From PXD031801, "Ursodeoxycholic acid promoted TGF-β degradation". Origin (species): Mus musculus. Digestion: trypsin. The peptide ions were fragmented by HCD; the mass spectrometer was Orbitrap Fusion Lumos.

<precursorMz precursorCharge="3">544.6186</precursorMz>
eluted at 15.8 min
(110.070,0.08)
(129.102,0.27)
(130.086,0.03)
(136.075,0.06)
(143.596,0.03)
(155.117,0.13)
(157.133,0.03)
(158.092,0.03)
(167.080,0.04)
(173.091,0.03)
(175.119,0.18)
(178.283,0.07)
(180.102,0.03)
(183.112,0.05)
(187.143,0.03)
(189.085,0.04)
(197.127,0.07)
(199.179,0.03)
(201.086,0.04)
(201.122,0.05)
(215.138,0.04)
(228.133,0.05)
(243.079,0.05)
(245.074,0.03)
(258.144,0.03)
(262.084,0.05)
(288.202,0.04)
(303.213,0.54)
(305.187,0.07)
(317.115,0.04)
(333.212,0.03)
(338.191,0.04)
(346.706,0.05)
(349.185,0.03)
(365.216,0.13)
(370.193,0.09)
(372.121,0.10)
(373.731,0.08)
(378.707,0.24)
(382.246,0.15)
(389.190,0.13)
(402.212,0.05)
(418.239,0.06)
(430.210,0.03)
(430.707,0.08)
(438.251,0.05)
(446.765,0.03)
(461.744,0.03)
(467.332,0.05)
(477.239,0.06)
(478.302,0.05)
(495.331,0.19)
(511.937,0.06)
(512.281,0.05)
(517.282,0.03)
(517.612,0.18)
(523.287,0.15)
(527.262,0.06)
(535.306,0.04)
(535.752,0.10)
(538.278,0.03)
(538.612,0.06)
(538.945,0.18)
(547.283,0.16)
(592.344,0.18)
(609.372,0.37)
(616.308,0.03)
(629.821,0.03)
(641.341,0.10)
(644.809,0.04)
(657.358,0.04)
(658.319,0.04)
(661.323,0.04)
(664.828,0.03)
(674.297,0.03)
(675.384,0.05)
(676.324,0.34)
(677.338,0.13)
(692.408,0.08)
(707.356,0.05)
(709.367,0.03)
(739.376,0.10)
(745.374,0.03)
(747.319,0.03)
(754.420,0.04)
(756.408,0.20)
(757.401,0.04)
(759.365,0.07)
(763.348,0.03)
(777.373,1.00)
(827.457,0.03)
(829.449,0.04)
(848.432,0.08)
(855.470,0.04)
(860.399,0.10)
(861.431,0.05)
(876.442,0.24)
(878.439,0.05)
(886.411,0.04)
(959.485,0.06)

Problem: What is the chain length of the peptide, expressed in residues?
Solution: 14 residues.

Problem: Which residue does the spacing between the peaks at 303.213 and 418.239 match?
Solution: They sit 115.026 apart, and that matches aspartate (D) (residue mass 115.027).

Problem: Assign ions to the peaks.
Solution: 777.373 (y6+); 303.213 (y2+); 609.372 (b6+); 676.324 (y5+); 876.442 (y7+); 378.707 (b7++); 756.408 (b7+); 495.331 (b5+); 175.119 (y1+); 592.344 (b6-NH3+); 538.945 (parent-NH3+++); 547.283 (y4+); 523.287 (parent-CH4SO+++); 382.246 (b4+); 155.117 (b1+); 365.216 (b4-NH3+); 389.190 (y6++); 739.376 (y13++); 370.193 (b7-NH3++); 692.408 (b7-CH4SO+); 305.187 (b6++); 759.365 (y6-H2O+); 538.612 (parent-H2O+++); 418.239 (y3+); 478.302 (b5-NH3+); 201.122 (int(VT)); 183.112 (b4-NH3++); 262.084 (int(NM(+15.99))); 228.133 (int(IN)); 467.332 (a5+); 661.323 (y11++); 855.470 (b8+); 658.319 (y5-H2O+); 143.596 (y2-NH3++); 245.074 (int(ED)); 158.092 (y1-NH3+); 430.210 (y7-NH3++)

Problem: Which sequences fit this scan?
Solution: {"(+26.02)-KGVAINM(+15.99)VTEEDKR": "probable"}

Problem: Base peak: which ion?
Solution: The signal at m/z 777.373 corresponds to y6+, namely the last 6 residues (TEEDKR), charge 1+.

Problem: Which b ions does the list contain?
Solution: b1, b4, b5, b6, b7 and b8.

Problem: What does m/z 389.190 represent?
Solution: At m/z 389.190: y6++, corresponding to the last 6 residues (TEEDKR), charge 2+.